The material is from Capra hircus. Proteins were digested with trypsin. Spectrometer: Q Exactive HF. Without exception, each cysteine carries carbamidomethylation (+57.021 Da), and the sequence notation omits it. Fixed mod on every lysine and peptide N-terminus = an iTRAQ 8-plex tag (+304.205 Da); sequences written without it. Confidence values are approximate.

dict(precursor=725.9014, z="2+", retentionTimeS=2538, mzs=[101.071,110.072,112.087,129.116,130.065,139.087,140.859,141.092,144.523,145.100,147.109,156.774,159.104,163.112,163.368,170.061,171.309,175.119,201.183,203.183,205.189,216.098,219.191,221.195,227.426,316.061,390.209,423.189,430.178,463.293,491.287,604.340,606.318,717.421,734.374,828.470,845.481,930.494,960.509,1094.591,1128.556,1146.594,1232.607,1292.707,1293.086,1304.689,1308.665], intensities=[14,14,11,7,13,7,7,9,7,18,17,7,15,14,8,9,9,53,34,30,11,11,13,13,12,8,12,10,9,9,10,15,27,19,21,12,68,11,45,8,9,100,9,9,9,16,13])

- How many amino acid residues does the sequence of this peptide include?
  The peptide is 9 residues long.

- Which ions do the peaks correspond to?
  * 175.119 = y1 +R
* 390.209 = y3 +SQ
* 604.340 = y5 +TL
* 717.421 = y6 +L
* 845.481 = y7 +Q
* 960.509 = y8 +D
* 491.287 = b1 +W
* 606.318 = b2 +D
* 734.374 = b3 +Q
* 930.494 = b5-H2O
* 463.293 = a1
* 101.071 = Q immonium
* 112.087 = R-NH3 immonium

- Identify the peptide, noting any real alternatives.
  WDQLTLSQR, probability 0.99

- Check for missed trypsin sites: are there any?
  No site was missed.

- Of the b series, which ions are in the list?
  b1, b2 and b3.

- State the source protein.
  Metalloproteinase inhibitor 3 (A0A8C2NZD3), residues 252 to 260 (shared; other genes: 6).

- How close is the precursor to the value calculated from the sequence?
  From the calculated m/z, 725.9014, an error of 0.0 ppm follows.